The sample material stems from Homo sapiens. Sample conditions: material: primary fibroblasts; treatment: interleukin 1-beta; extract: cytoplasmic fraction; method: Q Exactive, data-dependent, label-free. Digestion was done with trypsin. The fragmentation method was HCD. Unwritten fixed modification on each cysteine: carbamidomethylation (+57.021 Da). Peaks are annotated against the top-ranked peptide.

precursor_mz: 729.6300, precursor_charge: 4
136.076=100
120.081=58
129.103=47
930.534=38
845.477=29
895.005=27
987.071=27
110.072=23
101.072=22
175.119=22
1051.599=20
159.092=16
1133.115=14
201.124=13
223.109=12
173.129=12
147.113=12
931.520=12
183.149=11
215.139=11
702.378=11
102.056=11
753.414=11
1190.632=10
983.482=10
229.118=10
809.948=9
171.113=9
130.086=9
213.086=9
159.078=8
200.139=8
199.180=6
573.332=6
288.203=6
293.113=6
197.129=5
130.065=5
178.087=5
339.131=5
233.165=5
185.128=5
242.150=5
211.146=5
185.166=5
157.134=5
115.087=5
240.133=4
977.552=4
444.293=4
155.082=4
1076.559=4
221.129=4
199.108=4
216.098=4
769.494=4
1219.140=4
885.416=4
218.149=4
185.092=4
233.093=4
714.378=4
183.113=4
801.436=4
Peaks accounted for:
* 101.072 = imm Q
* 102.056 = imm E
* 120.081 = imm F
* 136.076 = imm Y
* 157.134 = int(LA-28)
* 159.078 = int(TG)
* 159.092 = imm W
* 171.113 = int(AV)
* 173.129 = int(LS-28)
* 175.119 = y1
* 183.113 = int(LS-18)
* 185.128 = int(LA)
* 201.124 = int(LS)
* 216.098 = int(SQ)
* 223.109 = a2
* 233.093 = b2-18
* 242.150 = int(AVA)
* 288.203 = y2
* 293.113 = int(YE)
* 444.293 = y4
* 573.332 = y5
* 702.378 = y6
* 753.414 = y12(2+)
* 801.436 = y13-17(2+)
* 809.948 = y13(2+)
* 845.477 = y14(2+)
* 895.005 = y15(2+)
* 930.534 = y16(2+)
* 977.552 = y8
* 987.071 = y17(2+)
* 1051.599 = y18(2+)
* 1133.115 = y19(2+)
Candidate: YSQTGNYELAVALSRWVFKEEGVLR (very high)
Modifications: none
Elemental formula: C133H203N35O39
Theoretical neutral mass: 2914.4977 Da
Mass error: -2.3 ppm
Source protein: Dolichyl-diphosphooligosaccharide--protein glycosyltransferase 48 kDa subunit (DDOST, P39656)
Observed mass: 2914.491 Da
Order taken from the database: Y1-N6, S14-V17, F18-K19, G22-V23